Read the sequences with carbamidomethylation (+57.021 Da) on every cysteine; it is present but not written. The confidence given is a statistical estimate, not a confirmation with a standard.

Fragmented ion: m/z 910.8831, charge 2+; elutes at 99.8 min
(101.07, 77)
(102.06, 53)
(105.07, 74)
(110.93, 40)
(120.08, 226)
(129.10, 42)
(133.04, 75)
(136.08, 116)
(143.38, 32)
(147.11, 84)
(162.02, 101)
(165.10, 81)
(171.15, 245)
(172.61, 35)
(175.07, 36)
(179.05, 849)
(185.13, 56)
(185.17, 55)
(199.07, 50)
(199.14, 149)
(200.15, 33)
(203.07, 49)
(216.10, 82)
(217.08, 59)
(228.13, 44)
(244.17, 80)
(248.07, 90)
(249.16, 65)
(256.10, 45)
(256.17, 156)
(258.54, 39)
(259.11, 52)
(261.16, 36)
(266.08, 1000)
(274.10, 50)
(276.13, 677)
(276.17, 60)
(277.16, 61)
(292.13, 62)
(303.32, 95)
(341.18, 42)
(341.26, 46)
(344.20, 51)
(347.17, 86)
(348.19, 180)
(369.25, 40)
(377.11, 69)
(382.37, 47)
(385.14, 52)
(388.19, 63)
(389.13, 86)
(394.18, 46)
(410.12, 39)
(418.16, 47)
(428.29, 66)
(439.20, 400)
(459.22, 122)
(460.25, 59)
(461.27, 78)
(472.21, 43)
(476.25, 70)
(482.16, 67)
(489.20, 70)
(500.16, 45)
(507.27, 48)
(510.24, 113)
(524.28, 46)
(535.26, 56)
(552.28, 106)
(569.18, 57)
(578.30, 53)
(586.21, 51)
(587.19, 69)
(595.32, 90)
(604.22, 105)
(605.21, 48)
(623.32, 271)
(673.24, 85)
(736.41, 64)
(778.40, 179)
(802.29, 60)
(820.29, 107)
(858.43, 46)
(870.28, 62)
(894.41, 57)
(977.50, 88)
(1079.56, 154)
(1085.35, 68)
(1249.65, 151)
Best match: FQYIAISQSDADSESC (confidence 99%)
Molecular formula: C76H113N19O31S
Error: -3.0 ppm
Matched intensity: 55%
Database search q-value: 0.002
Peptide ends: one end was not made by the enzyme
Order taken from the database: F1-Q2, S7-Q8, S9-D12, S13-E14
Assigned peaks: 266.08 -> y2, 179.05 -> y1, 276.13 -> b2, 439.20 -> b3, 623.32 -> b5, 120.08 -> Imm-F, 348.19 -> internal-YIA, 136.08 -> Imm-Y, 552.28 -> b4, 248.07 -> y2-H2O, 216.10 -> internal-SQ, 461.27 -> internal-YIAI, 101.07 -> Imm-Q, 133.04 -> Imm-C(cam), 476.25 -> internal-QYIA, 377.11 -> y3-H2O, 482.16 -> y4, 736.41 -> b6, 292.13 -> internal-QY, 870.28 -> y8, 217.08 -> internal-SE, 185.13 -> internal-IA, 535.26 -> b4-NH3, 102.06 -> Imm-E, 259.11 -> b2-NH3, 199.07 -> internal-SE-H2O, 274.10 -> internal-SDA, 203.07 -> internal-SD, 418.16 -> internal-SQSD, 524.28 -> a4, 256.10 -> internal-SDA-H2O, 175.07 -> internal-SD-CO

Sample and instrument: Proteolytic enzyme: trypsin. Precursors were fragmented using HCD.